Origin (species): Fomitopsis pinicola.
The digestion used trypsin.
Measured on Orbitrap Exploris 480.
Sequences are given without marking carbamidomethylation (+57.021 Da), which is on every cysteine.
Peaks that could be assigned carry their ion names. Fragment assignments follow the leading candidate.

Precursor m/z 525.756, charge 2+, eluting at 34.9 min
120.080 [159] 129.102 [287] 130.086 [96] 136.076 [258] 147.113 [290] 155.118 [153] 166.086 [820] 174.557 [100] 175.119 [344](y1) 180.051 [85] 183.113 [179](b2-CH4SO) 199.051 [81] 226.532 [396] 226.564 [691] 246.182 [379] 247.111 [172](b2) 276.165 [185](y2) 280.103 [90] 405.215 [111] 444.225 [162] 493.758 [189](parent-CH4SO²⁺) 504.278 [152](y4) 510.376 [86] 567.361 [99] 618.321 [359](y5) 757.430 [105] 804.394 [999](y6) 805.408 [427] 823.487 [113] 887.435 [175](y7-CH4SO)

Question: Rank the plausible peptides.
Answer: VM[+15.9949]WNVETR 99%

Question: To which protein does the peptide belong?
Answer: NAD-specific glutamate dehydrogenase (DAEQUDRAFT_669360, A0A165QKH6, Daedalea quercina), residues 224 to 231 (shared; other genes: 1).